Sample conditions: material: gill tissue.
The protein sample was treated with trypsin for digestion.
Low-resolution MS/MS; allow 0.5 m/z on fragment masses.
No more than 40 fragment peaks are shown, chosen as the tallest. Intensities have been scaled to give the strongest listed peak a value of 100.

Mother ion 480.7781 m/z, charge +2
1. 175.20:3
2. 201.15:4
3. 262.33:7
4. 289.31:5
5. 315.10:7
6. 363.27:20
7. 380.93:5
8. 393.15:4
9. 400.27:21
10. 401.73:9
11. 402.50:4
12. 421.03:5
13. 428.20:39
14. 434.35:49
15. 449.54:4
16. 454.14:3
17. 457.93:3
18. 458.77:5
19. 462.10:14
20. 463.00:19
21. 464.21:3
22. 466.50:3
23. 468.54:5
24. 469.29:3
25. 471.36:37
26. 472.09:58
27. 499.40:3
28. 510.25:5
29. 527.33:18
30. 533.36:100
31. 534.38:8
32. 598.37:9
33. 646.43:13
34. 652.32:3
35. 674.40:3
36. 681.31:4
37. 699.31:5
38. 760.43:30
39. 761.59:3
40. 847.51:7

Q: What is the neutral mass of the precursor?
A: Neutral mass: 959.542 Da; formula: (m/z − 1.00728) × 2.

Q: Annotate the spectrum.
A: 533.36 = y5+; 472.09 = prec-H2O++; 434.35 = y4+; 428.20 = b4+; 760.43 = y7+; 400.27 = a4+; 363.27 = y3+; 527.33 = b5+; 646.43 = y6+; 598.37 = b6+; 534.38 = y5+ isotope; 262.33 = y2+; 315.10 = b3+; 847.51 = y8+; 699.31 = b7+; 510.25 = b5-NH3+; 380.93 = y7++; 201.15 = b2+; 499.40 = a5+; 175.20 = y1+; 761.59 = y7+ isotope

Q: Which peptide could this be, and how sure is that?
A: ISNIVATSR (confidence 99%)